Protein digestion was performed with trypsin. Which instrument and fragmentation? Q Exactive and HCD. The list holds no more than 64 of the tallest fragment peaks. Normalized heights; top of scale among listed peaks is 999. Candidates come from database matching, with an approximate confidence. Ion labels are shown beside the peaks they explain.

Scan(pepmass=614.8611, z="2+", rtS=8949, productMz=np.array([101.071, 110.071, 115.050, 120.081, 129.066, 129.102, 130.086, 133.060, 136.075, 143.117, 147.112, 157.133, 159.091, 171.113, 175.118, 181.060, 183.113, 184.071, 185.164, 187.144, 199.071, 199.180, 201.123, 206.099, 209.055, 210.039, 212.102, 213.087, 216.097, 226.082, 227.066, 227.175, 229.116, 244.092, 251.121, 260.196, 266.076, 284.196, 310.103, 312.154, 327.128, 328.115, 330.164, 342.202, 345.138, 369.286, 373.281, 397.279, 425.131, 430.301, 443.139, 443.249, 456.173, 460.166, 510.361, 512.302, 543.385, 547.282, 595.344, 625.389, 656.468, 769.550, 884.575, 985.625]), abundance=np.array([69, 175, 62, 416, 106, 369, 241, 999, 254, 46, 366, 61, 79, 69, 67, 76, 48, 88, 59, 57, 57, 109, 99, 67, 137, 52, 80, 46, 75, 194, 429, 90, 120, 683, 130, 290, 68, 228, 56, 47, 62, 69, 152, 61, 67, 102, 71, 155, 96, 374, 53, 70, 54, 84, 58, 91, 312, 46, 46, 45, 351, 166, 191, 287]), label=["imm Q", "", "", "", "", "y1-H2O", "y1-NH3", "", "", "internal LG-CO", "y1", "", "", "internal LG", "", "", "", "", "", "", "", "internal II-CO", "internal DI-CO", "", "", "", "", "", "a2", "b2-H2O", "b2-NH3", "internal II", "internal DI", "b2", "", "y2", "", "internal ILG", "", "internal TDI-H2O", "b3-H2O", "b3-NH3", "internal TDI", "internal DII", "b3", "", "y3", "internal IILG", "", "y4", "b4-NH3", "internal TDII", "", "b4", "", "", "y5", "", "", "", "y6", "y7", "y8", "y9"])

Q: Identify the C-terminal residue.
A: Lysine [K].

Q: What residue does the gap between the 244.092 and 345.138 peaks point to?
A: Between the peaks lies a gap of 101.046, matching threonine (T), for which the residue mass is 101.048.

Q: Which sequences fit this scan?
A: DQTDIILGLLK
Certainty: firm, 99%
Lower-ranked matches: none in contention

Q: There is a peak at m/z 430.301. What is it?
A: m/z 430.301 corresponds to y4, i.e. the last 4 residues (GLLK), charge 1+.

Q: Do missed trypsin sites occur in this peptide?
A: It has none.